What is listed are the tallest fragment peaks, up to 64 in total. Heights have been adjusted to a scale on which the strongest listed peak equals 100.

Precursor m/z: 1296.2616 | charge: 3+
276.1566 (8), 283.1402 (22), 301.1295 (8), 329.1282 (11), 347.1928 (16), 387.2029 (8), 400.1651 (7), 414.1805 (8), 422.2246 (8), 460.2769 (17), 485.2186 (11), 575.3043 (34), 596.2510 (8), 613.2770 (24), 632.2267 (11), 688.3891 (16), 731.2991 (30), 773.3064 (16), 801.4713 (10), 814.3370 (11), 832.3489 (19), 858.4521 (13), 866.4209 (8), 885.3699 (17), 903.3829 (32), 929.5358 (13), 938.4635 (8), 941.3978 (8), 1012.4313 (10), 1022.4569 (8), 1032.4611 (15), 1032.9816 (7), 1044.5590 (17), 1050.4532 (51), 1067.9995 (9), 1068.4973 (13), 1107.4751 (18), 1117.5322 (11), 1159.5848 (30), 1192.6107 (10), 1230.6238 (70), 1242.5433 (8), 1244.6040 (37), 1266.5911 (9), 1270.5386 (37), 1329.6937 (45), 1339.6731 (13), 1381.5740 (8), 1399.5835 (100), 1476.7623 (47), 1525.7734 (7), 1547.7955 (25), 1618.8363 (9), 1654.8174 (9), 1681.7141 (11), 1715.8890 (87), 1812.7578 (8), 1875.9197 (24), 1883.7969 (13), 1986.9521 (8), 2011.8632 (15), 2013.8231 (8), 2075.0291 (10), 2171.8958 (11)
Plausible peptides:
* YHDTDVTAFGYEPGQMAQC[Carbamidomethyl]PAAFVADDQLIDLAEK [0.99]
Modifications: carbamidomethylation on C19 | Precursor mass error: +3.3 ppm | Explained intensity: 86% | Bonds covered: 28 of 34 | Source protein: 5'-methylthioadenosine/S-adenosylhomocysteine nucleosidase (mtnN, Q7N841) | Position in protein: 97-131 | Neutral mass: 3885.763 Da
Peak annotations:
276.1566 8 y(2)
283.1402 22 internal PGQ
301.1295 8 b(2)
329.1282 11 internal C[Carbamidomethyl]PA
347.1928 16 y(3)
387.2029 8 internal PAAF
400.1651 7 internal C[Carbamidomethyl]PAA
414.1805 8 internal PGQM
422.2246 8 n/a
460.2769 17 y(4)
485.2186 11 internal PGQMA
575.3043 34 y(5)
596.2510 8 n/a
613.2770 24 internal PGQMAQ
632.2267 11 b(5)
688.3891 16 y(6)
731.2991 30 b(6)
773.3064 16 n/a
801.4713 10 y(7)
814.3370 11 b(7)-H2O
832.3489 19 b(7)
858.4521 13 y(16) 2+
866.4209 8 n/a
885.3699 17 b(8)-H2O
903.3829 32 b(8)
929.5358 13 y(8)
938.4635 8 y(17) 2+
941.3978 8 n/a
1012.4313 10 n/a
1022.4569 8 a(9)
1032.4611 15 n/a
1032.9816 7 n/a
1044.5590 17 y(9)
1050.4532 51 b(9)
1067.9995 9 n/a
1068.4973 13 n/a
1107.4751 18 b(10)
1117.5322 11 n/a
1159.5848 30 y(10)
1192.6107 10 n/a
1230.6238 70 y(11)
1242.5433 8 a(11)
1244.6040 37 y(23) 2+
1266.5911 9 n/a
1270.5386 37 b(11)
1329.6937 45 y(12)
1339.6731 13 n/a
1381.5740 8 b(12)-H2O
1399.5835 100 b(12)
1476.7623 47 y(13)
1525.7734 7 n/a
1547.7955 25 y(14)
1618.8363 9 y(15)
1654.8174 9 n/a
1681.7141 11 b(15)
1715.8890 87 y(16)
1812.7578 8 b(16)
1875.9197 24 y(17)
1883.7969 13 b(17)
1986.9521 8 y(18)-NH3
2011.8632 15 b(18)
2013.8231 8 n/a
2075.0291 10 y(19)
2171.8958 11 b(19)

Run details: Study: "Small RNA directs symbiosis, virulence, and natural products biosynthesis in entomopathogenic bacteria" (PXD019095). The origin of the sample is Photorhabdus laumondii. Peptides were produced with trypsin as the protease. The peptides were measured on Q Exactive.